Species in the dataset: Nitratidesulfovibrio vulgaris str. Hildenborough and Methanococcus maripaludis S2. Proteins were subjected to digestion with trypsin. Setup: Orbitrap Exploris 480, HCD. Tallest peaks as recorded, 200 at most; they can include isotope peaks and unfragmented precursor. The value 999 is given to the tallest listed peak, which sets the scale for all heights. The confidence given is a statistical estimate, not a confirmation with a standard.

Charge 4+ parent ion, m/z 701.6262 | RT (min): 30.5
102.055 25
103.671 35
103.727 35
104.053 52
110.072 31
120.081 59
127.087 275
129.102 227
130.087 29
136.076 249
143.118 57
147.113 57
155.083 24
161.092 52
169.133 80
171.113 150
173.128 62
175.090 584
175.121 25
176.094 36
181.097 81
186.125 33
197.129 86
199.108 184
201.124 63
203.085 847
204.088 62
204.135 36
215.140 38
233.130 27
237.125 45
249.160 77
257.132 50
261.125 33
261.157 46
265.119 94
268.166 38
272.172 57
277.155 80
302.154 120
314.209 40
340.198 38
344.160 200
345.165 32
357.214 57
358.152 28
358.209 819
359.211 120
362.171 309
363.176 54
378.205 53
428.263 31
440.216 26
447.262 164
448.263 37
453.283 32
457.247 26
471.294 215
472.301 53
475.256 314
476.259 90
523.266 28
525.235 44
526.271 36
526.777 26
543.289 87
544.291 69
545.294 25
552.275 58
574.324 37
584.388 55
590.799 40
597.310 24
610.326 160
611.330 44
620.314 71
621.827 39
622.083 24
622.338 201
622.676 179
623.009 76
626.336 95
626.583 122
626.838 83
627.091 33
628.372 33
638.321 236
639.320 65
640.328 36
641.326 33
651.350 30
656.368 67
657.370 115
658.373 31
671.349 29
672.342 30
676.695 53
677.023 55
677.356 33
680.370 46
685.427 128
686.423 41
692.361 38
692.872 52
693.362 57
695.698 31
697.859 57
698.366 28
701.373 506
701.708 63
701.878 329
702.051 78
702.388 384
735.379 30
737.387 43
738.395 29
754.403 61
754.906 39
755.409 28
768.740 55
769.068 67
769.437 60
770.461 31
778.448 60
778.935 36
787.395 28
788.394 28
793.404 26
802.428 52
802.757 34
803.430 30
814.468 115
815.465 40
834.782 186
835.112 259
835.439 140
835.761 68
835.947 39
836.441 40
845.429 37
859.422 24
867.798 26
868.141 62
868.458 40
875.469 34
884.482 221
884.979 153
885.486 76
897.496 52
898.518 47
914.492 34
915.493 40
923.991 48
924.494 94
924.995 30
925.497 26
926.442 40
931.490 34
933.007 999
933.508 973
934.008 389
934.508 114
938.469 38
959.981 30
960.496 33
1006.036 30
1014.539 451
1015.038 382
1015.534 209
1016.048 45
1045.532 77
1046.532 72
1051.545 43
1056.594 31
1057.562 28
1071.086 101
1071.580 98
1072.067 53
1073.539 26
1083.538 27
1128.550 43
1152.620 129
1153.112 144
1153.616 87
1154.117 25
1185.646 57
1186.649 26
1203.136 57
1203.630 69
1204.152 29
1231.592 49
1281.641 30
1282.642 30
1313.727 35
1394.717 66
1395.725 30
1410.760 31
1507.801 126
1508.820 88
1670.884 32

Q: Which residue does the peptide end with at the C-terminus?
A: Residue: lysine (K).

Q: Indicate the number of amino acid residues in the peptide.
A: Length: 25 residues.

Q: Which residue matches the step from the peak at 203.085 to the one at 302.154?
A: They sit 99.069 apart, and that matches valine (V) (residue mass 99.068).

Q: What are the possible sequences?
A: AMVPTYIYPPDNKKEEIETILPGGK (prob. 99%)

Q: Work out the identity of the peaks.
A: imm. E 102.06, imm. M 104.05, PG-CO internal 127.09, y1-H2O 129.10, y1-NH3 130.09, imm. Y 136.08, y1 147.11, PG internal 155.08, VP-CO internal 169.13, PT-CO internal 171.11, a2 175.09, a2 M+1 176.09, PT-H2O internal 181.10, y2-H2O 186.13, VP internal 197.13, PT internal 199.11, b2 203.09, b2 M+1 204.09, y2 204.14, TI internal 215.14, YP-CO internal 233.13, TY-CO internal 237.13, YI-CO internal 249.16, YP internal 261.13, y3 261.16, TY internal 265.12, LPG internal 268.17, YI internal 277.16, b3 302.15, y4-H2O 340.20, PTY-H2O internal 344.16, PTY-H2O internal M+1 345.17, y4 358.21, y4 M+1 359.21, PTY internal 362.17, PTY internal M+1 363.18, TYI internal 378.21, y5 471.29, y5 M+1 472.30, PTYI internal 475.26, PTYI internal M+1 476.26, y17^3+ 622.34, y17^3+ M+1 622.68, y17^3+ M+2 623.01, y22^4+ 626.34, y22^4+ M+1 626.58, y22^4+ M+2 626.84, y22^4+ M+3 627.09, PTYIY internal 638.32, PTYIY internal M+1 639.32, PTYIY internal M+2 640.33, y12^2+ 657.37, y18^3+ 676.70, y18^3+ M+1 677.02, y18^3+ M+2 677.36, y7 685.43, PTYIYP internal 735.38, y20^3+ 768.74, y20^3+ M+1 769.07, y14-H2O^2+ 769.44, y14^2+ 778.45, y21^3+ 802.43, y21^3+ M+1 802.76, y8 814.47, y8 M+1 815.47, y22^3+ 834.78, y22^3+ M+1 835.11, y22^3+ M+2 835.44, y23^3+ 867.80, y16-H2O^2+ 875.47, y16^2+ 884.48, y16^2+ M+1 884.98, y16^2+ M+2 885.49, y17-H2O^2+ 923.99, y17-NH3^2+ 924.49, y17-NH3^2+ M+1 925.00, y17-NH3^2+ M+2 925.50, y17^2+ 933.01, y17^2+ M+1 933.51, y17^2+ M+2 934.01, y17^2+ M+3 934.51, y18-NH3^2+ 1006.04, y18^2+ 1014.54, y18^2+ M+1 1015.04, y18^2+ M+2 1015.53, y10 1056.59, y19^2+ 1071.09, y19^2+ M+1 1071.58, y20^2+ 1152.62, y20^2+ M+1 1153.11, y20^2+ M+2 1153.62, y20^2+ M+3 1154.12, y11 1185.65, y11 M+1 1186.65, y21^2+ 1203.14, y21^2+ M+1 1203.63, y12 1313.73, y15 1670.88